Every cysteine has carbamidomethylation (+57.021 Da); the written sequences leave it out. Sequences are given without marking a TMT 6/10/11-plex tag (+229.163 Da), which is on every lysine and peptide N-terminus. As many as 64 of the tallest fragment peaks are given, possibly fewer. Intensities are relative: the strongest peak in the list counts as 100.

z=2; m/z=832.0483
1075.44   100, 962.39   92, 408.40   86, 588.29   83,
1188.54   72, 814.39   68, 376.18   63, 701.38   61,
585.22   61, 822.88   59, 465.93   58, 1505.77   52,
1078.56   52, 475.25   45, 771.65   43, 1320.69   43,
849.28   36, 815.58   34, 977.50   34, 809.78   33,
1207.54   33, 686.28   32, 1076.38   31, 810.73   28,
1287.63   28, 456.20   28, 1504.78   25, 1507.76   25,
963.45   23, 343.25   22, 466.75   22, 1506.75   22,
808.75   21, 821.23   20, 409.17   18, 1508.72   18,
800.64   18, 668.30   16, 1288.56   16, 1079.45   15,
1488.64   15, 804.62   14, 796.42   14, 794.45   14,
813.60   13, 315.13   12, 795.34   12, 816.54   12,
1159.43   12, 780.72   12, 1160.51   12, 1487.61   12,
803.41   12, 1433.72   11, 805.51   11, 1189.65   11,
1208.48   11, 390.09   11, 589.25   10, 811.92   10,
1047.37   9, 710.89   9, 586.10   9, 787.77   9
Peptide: LLETYLILVK
Confidence in the match: high, 99%
Modified residues: only the fixed ones
Chemical formula: C75[13C]8H141N13[15N]2O19
Precursor error: +5.0 ppm
Explained intensity: 62%
Backbone bonds with an ion: 9 of 9
Protein: Small subunit processome component 20 homolog (UTP20, O75691)
Location: 322-331
Organism: Homo sapiens
Observed mass: 1662.082 Da
Residues whose order the peaks leave open: none
Annotation: 376.18: y1, 475.25: y2, 588.29: y3, 701.38: y4, 814.39: y5, 977.50: y6, 1078.56: y7, 1207.54: y8, 1320.69: y9, 456.20: b2, 585.22: b3, 686.28: b4, 849.28: b5, 962.39: b6, 1075.44: b7, 1188.54: b8, 1287.63: b9, 796.42: y5-H2O, 668.30: b4-H2O, 315.13: a1, 822.88: p-H2O++, 586.10: b3 isotope, 589.25: y3 isotope, 815.58: y5 isotope, 963.45: b6 isotope, 1076.38: b7 isotope, 1079.45: y7 isotope, 1189.65: b8 isotope, 1208.48: y8 isotope, 1288.56: b9 isotope

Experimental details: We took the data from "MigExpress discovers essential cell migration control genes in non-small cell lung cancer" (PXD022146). Species of origin: Homo sapiens. Urea lysis, in-solution tryptic digestion, SepPAK cleanup, TMT10plex labelling, trimodal mixed-mode fractionation into 32 fractions; DDA multi-notch MS3 on Orbitrap Fusion Lumos, 1 h gradient per fraction. Sample details: material: cultured cells (cell lysate); medium: RPMI with 10% FBS. Peptides were generated by digestion with trypsin. Tandem mass spectra were obtained on Orbitrap Fusion Lumos by means of CID fragmentation. MS2 resolution: low (0.5 m/z tolerance).